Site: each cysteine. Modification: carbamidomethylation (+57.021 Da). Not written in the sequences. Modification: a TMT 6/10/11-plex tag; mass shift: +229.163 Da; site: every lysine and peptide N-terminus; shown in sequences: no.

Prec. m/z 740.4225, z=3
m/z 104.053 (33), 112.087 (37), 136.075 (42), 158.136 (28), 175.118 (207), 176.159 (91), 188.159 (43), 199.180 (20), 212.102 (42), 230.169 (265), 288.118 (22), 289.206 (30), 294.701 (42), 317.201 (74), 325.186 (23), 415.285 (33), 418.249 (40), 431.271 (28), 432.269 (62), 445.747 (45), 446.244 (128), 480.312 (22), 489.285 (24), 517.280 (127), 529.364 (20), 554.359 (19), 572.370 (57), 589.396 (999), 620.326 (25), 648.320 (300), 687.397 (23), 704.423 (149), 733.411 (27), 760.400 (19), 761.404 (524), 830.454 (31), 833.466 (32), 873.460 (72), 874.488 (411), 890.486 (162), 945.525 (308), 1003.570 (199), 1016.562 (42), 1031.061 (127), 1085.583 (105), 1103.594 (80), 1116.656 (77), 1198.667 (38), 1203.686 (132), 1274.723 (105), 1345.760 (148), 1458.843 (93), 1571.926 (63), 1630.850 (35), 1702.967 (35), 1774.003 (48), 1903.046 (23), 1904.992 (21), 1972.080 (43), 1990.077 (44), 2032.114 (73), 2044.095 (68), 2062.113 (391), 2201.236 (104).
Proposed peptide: SEAMLLAASIIGEDGKR (prob. 0.99)
PTMs: only the fixed ones | Molecular formula: C90[13C]8H169N23[15N]2O30S | Precursor error: +2.7 ppm | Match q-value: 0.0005 | Protein match: Tyrosine--tRNA ligase (NEMVEDRAFT_v1g217910, A7SV20)
What each peak is:
m/z 104.053 (33) <Imm-M>, 112.087 (37) <Imm-R-17>, 136.075 (42) <unknown>, 158.136 (28) <unknown>, 175.118 (207) <y1>, 176.159 (91) <unknown>, 188.159 (43) <unknown>, 199.180 (20) <unknown>, 212.102 (42) <unknown>, 230.169 (265) <intact tag>, 288.118 (22) <unknown>, 289.206 (30) <a1>, 294.701 (42) <unknown>, 317.201 (74) <b1>, 325.186 (23) <unknown>, 415.285 (33) <internal-GK>, 418.249 (40) <a2>, 431.271 (28) <unknown>, 432.269 (62) <unknown>, 445.747 (45) <y6(2+)>, 446.244 (128) <b2>, 480.312 (22) <unknown>, 489.285 (24) <a3>, 517.280 (127) <b3>, 529.364 (20) <unknown>, 554.359 (19) <unknown>, 572.370 (57) <y3-17>, 589.396 (999) <y3>, 620.326 (25) <a4>, 648.320 (300) <b4>, 687.397 (23) <y4-17>, 704.423 (149) <y4>, 733.411 (27) <a5>, 760.400 (19) <unknown>, 761.404 (524) <b5>, 830.454 (31) <unknown>, 833.466 (32) <y5>, 873.460 (72) <y6-17>, 874.488 (411) <b6>, 890.486 (162) <y6>, 945.525 (308) <b7>, 1003.570 (199) <y7>, 1016.562 (42) <b8>, 1031.061 (127) <unknown>, 1085.583 (105) <b9-18>, 1103.594 (80) <b9>, 1116.656 (77) <y8>, 1198.667 (38) <b10-18>, 1203.686 (132) <y9>, 1274.723 (105) <y10>, 1345.760 (148) <y11>, 1458.843 (93) <y12>, 1571.926 (63) <y13>, 1630.850 (35) <b14>, 1702.967 (35) <y14>, 1774.003 (48) <y15>, 1903.046 (23) <y16>, 1904.992 (21) <unknown>, 1972.080 (43) <unknown>, 1990.077 (44) <unknown>, 2032.114 (73) <unknown>, 2044.095 (68) <unknown>, 2062.113 (391) <unknown>, 2201.236 (104) <unknown>.

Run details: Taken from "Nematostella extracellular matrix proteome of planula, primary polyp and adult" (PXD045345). Organism(s): Nematostella vectensis. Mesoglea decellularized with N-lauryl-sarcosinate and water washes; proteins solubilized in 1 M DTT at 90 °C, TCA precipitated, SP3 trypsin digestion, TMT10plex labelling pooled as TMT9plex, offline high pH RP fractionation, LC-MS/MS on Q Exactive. Sample conditions: material: decellularized mesoglea (extracellular matrix). The peptides come from proteins digested with trypsin. Analysis was carried out on Q Exactive.